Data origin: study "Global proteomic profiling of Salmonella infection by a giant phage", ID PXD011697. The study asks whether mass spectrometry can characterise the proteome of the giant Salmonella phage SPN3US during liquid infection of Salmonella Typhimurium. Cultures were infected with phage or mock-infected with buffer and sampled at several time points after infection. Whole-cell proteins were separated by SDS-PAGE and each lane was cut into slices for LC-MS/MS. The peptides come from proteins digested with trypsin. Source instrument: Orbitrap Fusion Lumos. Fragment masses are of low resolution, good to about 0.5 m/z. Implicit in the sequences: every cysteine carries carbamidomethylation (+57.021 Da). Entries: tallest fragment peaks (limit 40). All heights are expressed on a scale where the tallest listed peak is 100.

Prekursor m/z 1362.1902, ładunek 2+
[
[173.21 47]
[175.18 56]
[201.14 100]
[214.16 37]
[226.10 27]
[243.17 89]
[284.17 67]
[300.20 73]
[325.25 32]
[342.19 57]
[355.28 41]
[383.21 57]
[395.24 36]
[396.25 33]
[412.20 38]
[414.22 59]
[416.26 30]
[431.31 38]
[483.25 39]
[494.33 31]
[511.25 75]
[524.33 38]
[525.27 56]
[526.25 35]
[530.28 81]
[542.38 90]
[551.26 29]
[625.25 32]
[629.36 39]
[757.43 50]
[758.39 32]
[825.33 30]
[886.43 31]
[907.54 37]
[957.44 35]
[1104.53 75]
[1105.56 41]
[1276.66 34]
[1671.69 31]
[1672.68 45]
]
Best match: SLVNQPDAVGAPINAGDFAEQVNQIR
Confidence: near certain
Mods: none
Formula: C117H187N35O40
Calculated mass: 2722.3675 Da
Error: -0.6 ppm
Intensity explained: 56%
Measured neutral mass: 2722.366 Da
Peptide ends: one end was not made by the enzyme
Explained peaks: 175.18 is y1 | 416.26 is y3 | 530.28 is y4 | 629.36 is y5 | 757.43 is y6 | 886.43 is y7 | 957.44 is y8 | 1104.53 is y9 | 1276.66 is y11 | 1671.69 is y15 | 201.14 is b2 | 300.20 is b3 | 414.22 is b4 | 542.38 is b5 | 825.33 is b8 | 524.33 is b5-H2O | 525.27 is b5-NH3 | 907.54 is b9-NH3 | 173.21 is a2 | 758.39 is y6 isotope | 1105.56 is y9 isotope